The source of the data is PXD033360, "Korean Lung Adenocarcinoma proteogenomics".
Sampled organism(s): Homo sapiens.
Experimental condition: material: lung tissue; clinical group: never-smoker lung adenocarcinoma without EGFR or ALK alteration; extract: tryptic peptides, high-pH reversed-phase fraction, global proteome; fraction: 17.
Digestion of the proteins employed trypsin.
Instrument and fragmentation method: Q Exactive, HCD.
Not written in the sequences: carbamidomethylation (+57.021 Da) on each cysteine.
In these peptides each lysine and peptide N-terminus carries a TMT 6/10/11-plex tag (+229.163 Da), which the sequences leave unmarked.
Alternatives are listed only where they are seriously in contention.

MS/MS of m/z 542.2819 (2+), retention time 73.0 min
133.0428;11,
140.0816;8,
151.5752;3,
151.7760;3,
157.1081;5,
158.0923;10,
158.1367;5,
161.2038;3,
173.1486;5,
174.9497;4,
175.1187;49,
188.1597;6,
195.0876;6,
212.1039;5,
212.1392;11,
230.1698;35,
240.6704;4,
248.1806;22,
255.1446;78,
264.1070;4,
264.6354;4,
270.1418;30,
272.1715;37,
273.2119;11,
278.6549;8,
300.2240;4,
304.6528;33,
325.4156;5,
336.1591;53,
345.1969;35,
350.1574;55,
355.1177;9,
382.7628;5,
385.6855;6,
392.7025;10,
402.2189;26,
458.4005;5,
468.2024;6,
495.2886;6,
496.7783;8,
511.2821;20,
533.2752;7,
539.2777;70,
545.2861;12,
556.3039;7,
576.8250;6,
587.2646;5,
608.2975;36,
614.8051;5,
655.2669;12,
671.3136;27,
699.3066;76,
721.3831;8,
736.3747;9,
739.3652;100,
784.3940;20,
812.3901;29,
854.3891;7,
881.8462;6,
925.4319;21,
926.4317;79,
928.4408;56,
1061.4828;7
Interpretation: N(+0.98)GHCIPR
How sure: 99%
Could also be: -
Modified residues: deamidation on N1 | Theoretical neutral mass: 1082.5494 Da | Precursor mass error: -0.1 ppm | Matched intensity: 58% | Bonds covered: 6 of 6 | Protein's organism: Homo sapiens | Precursor neutral mass: 1082.549 Da
Assignments:
739.3652 y6
255.1446 y2-NH3
699.3066 b4
539.2777 b3
350.1574 b4(2+)
175.1187 y1
272.1715 y2
345.1969 b1
230.1698 intact tag
812.3901 b5
671.3136 a4
402.2189 b2
511.2821 a3
784.3940 a5
545.2861 y4
133.0428 imm. C(cam)
158.0923 y1-NH3
355.1177 int GHC
533.2752 parent-H2O(2+)
195.0876 int GH
468.2024 int GHCI
157.1081 y1-H2O
264.6354 y4-NH3(2+)